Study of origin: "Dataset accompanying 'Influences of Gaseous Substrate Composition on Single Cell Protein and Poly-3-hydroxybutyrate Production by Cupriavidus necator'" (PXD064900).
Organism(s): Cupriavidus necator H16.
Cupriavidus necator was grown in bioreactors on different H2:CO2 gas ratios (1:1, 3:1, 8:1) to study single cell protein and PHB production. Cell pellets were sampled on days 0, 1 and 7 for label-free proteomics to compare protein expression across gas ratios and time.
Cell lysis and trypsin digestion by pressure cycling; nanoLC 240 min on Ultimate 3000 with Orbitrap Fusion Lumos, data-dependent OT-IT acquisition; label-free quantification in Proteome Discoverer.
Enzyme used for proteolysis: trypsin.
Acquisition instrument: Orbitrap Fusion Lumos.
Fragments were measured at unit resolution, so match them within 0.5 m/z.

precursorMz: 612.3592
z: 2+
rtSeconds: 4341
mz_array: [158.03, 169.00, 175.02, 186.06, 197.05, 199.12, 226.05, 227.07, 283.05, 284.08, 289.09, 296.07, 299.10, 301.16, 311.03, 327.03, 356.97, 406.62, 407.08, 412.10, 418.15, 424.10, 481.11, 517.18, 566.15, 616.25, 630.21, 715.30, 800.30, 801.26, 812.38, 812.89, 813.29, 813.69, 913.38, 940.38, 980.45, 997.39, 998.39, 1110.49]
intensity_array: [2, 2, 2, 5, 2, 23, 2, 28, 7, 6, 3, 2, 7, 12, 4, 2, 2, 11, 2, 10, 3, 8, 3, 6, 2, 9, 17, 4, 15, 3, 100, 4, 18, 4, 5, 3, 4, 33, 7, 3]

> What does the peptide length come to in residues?
It has 11 residues.

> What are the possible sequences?
* ILGQPVVVENR, probability 98%

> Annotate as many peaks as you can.
158.03 is y1-17 | 175.02 is y1 | 199.12 is a2 | 227.07 is b2 | 284.08 is b3 | 289.09 is y2 | 406.62 is y7^2 | 412.10 is b4 | 418.15 is y3 | 517.18 is y4 | 616.25 is y5 | 715.30 is y6 | 812.38 is y7 | 940.38 is y8 | 980.45 is y9-17 | 997.39 is y9 | 998.39 is y9+i | 1110.49 is y10

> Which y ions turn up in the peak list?
y1, y2, y3, y4, y5, y6, y7, y8, y9 and y10.